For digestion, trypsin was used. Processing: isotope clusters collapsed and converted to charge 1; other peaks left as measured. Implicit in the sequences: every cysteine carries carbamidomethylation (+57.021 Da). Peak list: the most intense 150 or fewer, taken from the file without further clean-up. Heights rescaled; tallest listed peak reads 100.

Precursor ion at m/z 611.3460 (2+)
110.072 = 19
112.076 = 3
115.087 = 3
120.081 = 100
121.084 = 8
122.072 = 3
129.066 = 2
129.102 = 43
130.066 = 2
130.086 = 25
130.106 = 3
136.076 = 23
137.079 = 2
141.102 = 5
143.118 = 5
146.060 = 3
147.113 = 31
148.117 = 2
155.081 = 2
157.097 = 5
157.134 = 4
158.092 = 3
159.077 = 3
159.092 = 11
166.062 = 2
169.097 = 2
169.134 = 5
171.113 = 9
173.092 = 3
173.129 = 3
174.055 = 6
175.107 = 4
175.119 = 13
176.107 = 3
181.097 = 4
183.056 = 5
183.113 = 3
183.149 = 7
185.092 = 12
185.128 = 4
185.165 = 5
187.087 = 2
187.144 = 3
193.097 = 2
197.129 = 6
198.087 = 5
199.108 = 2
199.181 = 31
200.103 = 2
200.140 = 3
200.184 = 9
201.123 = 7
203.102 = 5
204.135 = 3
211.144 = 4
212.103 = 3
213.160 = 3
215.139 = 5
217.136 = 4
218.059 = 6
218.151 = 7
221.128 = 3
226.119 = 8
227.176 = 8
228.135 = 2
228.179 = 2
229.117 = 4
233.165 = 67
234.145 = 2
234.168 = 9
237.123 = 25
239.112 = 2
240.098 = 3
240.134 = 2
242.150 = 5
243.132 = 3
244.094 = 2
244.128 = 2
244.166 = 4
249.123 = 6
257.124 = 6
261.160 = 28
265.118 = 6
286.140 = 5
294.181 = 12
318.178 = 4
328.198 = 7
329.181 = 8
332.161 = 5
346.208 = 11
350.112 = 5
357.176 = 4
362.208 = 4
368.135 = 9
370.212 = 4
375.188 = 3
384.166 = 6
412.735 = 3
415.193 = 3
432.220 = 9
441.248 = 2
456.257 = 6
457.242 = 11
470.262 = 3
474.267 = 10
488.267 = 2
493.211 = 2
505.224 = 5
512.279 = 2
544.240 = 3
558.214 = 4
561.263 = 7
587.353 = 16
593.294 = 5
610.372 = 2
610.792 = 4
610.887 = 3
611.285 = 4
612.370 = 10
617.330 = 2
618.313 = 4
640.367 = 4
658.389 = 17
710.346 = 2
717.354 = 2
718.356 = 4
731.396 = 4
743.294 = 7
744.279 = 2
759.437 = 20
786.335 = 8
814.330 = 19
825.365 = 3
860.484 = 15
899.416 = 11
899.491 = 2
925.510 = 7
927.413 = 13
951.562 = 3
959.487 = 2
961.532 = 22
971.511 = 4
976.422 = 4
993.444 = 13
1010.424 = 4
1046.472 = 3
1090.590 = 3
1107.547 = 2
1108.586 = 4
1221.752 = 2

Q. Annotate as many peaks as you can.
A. y1 147.113; y2 218.151; y3 346.208; y4 474.267; y5 587.353; y5²⁺ 294.181; y6 658.389; y7 759.437; y8 860.484; y9 961.532; b2 261.160; b3 362.208; y1-H2O 129.102; y1-NH3 130.086; y2-H2O 200.140; y2-NH3 201.123; y3-H2O 328.198; y3-NH3 329.181; y4-H2O 456.257; y4-NH3 457.242; y10-H2O 1090.590; b6-H2O 617.330; a2 233.165; TA-H2O internal 155.081; AL-CO internal 157.134; TA internal 173.092; TT-CO internal 175.107; TT-H2O internal 185.092; AL internal 185.128; QA internal 200.103; TT internal 203.102; FT-CO internal 221.128; LQ internal 242.150; FT internal 249.123; QQ internal 257.124; TTTA internal 375.188; ALQQ internal 441.248; F immonium 120.081; F immonium M+1 121.084; y1-H2O M+1 130.106; y1 M+1 148.117; a2 M+1 234.168

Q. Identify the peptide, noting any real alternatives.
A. LFTTTALQQAK
Probability: 99%

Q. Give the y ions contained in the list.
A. y1, y2, y3, y4, y5, y6, y7, y8 and y9.

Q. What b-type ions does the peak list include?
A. b2 and b3.